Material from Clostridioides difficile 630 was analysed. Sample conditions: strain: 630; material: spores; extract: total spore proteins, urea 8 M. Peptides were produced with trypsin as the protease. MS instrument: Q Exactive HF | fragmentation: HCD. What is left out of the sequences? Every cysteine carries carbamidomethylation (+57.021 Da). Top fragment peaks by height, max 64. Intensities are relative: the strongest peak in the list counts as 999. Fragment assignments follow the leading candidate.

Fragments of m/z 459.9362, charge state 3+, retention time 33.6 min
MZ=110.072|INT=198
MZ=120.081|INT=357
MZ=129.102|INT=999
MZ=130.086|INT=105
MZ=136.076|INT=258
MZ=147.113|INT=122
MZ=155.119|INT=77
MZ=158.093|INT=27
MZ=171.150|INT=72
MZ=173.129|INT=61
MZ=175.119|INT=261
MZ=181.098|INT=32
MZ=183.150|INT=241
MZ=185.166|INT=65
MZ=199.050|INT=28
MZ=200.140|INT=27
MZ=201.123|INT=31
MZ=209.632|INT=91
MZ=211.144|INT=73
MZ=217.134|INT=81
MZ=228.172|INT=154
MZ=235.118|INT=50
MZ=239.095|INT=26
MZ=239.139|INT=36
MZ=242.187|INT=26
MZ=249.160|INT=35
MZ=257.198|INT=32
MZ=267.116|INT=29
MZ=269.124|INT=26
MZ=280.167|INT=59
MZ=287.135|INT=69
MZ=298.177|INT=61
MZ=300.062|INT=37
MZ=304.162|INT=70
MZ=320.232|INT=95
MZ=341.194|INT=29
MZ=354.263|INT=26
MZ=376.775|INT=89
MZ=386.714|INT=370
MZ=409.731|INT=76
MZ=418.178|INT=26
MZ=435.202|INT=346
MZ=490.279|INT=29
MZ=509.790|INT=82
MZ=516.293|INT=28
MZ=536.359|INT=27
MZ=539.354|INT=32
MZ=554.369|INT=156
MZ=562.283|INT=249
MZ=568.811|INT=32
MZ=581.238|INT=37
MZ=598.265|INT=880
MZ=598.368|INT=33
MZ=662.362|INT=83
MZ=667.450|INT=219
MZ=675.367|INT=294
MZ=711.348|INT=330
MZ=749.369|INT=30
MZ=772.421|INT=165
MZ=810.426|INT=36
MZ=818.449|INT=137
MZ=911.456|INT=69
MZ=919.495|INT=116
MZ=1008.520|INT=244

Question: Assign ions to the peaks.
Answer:
immonium Y 136.08
y1-NH3 158.09
y1 175.12
b2 242.19
int. PTV-H2O 280.17
y2-NH3 287.14
int. PTV 298.18
y2 304.16
y3-NH3 418.18
y3 435.20
y9++ 568.81
y4-NH3 581.24
y4 598.27
b6 667.45
y5 711.35
y6 810.43
y8 1008.52

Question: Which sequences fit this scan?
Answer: IKKPTVIYMER (very strong, 99%)

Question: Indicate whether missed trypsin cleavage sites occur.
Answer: Yes: after K2 (1 in all).

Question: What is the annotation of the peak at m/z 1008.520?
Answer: The ion observed at m/z 1008.520 is y8. It represents the last 8 residues (PTVIYMER), charge 1+.

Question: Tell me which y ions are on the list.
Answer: y1, y2, y3, y4, y5, y6, y8 and y9.

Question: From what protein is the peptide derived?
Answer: Tetracycline resistance protein Tn5397 (tetM, Q188V1), residues 413 to 423.